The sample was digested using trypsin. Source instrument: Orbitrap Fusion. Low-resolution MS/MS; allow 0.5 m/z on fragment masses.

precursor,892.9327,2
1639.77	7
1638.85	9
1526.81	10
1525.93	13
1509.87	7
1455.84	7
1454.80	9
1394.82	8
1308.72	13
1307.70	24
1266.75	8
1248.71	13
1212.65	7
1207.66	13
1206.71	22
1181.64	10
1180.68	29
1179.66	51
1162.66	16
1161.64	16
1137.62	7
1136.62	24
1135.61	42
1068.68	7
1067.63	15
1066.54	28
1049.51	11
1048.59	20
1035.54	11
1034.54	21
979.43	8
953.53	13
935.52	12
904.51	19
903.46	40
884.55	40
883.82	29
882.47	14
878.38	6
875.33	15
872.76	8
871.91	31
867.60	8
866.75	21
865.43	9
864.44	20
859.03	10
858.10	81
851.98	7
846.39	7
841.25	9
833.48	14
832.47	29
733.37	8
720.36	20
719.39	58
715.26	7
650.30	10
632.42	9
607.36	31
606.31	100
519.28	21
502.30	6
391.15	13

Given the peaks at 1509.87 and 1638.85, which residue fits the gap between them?
The gap amounts to 128.98; the matching residue is glutamate (E) at residue mass 129.04.

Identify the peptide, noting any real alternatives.
VC(+57.02)AFTATMAILSQDEK, probability 99%

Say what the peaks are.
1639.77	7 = b15 M+1
1638.85	9 = b15
1526.81	10 = y14 M+1
1525.93	13 = y14
1509.87	7 = b14
1455.84	7 = y13 M+1
1454.80	9 = y13
1394.82	8 = b13
1308.72	13 = y12 M+1
1307.70	24 = y12
1266.75	8 = b12
1248.71	13 = b12-H2O
1212.65	7 = ?
1207.66	13 = y11 M+1
1206.71	22 = y11
1181.64	10 = ?
1180.68	29 = b11 M+1
1179.66	51 = b11
1162.66	16 = ?
1161.64	16 = b11-H2O
1137.62	7 = ?
1136.62	24 = y10 M+1
1135.61	42 = y10
1068.68	7 = ?
1067.63	15 = b10 M+1
1066.54	28 = b10
1049.51	11 = b10-H2O M+1
1048.59	20 = b10-H2O
1035.54	11 = y9 M+1
1034.54	21 = y9
979.43	8 = ?
953.53	13 = b9
935.52	12 = b9-H2O
904.51	19 = y8 M+1
903.46	40 = y8
884.55	40 = ?
883.82	29 = prec-H2O^2
882.47	14 = b8
878.38	6 = ?
875.33	15 = ?
872.76	8 = ?
871.91	31 = ?
867.60	8 = ?
866.75	21 = ?
865.43	9 = b8-H2O M+1
864.44	20 = b8-H2O
859.03	10 = ?
858.10	81 = ?
851.98	7 = ?
846.39	7 = ?
841.25	9 = ?
833.48	14 = y7 M+1
832.47	29 = y7
733.37	8 = b7-H2O
720.36	20 = y6 M+1
719.39	58 = y6
715.26	7 = ?
650.30	10 = b6
632.42	9 = b6-H2O
607.36	31 = y5 M+1
606.31	100 = y5
519.28	21 = y4
502.30	6 = y4-NH3
391.15	13 = y3